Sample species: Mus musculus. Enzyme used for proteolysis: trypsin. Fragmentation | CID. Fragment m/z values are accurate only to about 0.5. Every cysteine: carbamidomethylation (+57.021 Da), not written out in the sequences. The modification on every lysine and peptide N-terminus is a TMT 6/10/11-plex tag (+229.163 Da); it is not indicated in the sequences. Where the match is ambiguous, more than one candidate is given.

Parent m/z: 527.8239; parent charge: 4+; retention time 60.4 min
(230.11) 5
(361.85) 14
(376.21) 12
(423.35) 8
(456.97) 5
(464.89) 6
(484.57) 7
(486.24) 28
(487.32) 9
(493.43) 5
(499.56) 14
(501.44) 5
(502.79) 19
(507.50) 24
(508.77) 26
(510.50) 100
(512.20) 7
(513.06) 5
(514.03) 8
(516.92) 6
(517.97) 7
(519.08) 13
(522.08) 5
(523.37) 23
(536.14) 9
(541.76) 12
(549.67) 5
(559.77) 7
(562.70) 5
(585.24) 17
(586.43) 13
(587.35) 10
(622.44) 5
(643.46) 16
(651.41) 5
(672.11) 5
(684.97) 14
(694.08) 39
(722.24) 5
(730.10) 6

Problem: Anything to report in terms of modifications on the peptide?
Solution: No, none.

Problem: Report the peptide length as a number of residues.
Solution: Residues: 14.

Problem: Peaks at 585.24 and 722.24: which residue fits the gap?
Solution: The separation is 137.00, consistent with histidine (H) at residue mass 137.06.

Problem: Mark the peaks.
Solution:
ion	m/z
y4	486.24
y5	585.24
y6	722.24
b7^2	643.46
b8^2	694.08
b9^3	508.77
b8-H2O^2	684.97
y6^2 or y9^3	361.85
precursor-H2O^4	523.37
y4 13C	487.32

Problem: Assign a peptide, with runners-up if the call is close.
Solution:
1) KNNLPFLTHVTLPR	0.98

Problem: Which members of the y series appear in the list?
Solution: y4, y5 and y6.

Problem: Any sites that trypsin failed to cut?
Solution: Yes, 1; the enzyme did not cut after K1.